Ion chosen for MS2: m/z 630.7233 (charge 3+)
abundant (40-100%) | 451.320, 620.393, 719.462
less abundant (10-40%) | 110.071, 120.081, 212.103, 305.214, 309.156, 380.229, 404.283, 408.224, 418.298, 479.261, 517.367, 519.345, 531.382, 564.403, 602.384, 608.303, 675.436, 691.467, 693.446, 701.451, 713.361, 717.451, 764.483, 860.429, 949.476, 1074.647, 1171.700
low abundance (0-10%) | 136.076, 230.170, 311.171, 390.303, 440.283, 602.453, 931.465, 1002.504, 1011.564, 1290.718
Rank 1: [+304.2071]-LTTVPPNVAELK[+304.2071]
Probability: 99%
Close rivals: none in contention
Share of listed intensity explained: 70% | Bond coverage: 9 of 11 | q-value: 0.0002 | Protein's organism: Rattus norvegicus | Observed mass: 1889.148 Da
Peak labels: int. PN at 212.103, intact tag at 305.214, int. PPN at 309.156, int. PNV at 311.171, a1 at 390.303, int. VPPN at 408.224, b1 at 418.298, y1 at 451.320, int. PPNVA at 479.261, b2 at 519.345, y2 at 564.403, b3-H2O at 602.384, int. PPNVAE at 608.303, b3 at 620.393, y3-H2O at 675.436, a4 at 691.467, y3 at 693.446, b4-H2O at 701.451, b4 at 719.462, y4 at 764.483, y7 at 1074.647, y8 at 1171.700

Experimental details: Sample species: Rattus norvegicus. The sample: material: hippocampus; time: aged (70 weeks old at start); tmt mix: ethanol gavage and water gavage rats; fraction: 11. The proteins underwent trypsin digestion. Spectra from Q Exactive HF.